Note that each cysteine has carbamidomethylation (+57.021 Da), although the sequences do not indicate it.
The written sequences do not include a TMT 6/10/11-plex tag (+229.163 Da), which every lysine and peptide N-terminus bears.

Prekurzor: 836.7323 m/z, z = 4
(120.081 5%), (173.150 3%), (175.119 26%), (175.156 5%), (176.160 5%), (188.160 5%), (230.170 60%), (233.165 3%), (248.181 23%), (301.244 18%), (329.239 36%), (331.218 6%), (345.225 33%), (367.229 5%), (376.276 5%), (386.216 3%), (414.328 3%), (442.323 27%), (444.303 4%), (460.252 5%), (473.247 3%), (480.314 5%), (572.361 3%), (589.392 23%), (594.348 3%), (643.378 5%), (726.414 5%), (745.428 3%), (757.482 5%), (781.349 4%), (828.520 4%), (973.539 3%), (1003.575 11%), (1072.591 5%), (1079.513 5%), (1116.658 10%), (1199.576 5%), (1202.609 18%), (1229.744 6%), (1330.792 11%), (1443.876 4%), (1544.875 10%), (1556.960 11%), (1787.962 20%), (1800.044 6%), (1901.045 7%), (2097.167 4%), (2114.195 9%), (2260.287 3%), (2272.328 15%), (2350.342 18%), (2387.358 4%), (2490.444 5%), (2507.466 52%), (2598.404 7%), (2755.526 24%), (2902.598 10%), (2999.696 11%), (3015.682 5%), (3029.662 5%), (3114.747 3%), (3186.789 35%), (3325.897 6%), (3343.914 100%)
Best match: VIFPAAEDKDQDLITIIGKEDAVR
Reliability: almost certain, 99%
Precursor mass error: -0.2 ppm | Share of listed intensity explained: 65% | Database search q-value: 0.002 | Protein match: Vigilin (HDLBP, Q00341) | Organism: Homo sapiens | Order taken from the database: P4-A5, K9-D10, Q11-D12, G18-E20, A22-V23
Assignments:
- 3343.91: prec
- 230.17: intact tag
- 329.24: b1
- 345.23: y3
- 442.32: b2
- 175.12: y1
- 2755.53: y21
- 589.39: b3
- 1787.96: b12
- 301.24: a1
- 2272.33: y16
- 1003.58: y7
- 1330.79: y10
- 2999.70: b21
- 1556.96: y12
- 1544.88: b10
- 1116.66: y8
- 2902.60: y22
- 1901.05: b13
- 1800.04: y14
- 1229.74: y9
- 460.25: y4
- 3015.68: y23
- 757.48: b5
- 120.08: immonium F
- 1072.59: b8
- 1443.88: y11
- 2097.17: b15-H2O
- 2387.36: y17
- 828.52: b6
- 414.33: a2

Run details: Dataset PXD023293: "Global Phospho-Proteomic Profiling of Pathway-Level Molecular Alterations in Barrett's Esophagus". Sample: Homo sapiens. Recorded for this sample: material: esophageal biopsy; multiplexed: Barrett's esophagus, paired adjacent normal and non-Barrett's control biopsies. Protease for the digest: trypsin. Spectra were acquired on Q Exactive HF-X. These are deconvoluted peaks, so an ion of higher charge, the precursor included, can appear at its 1+ m/z.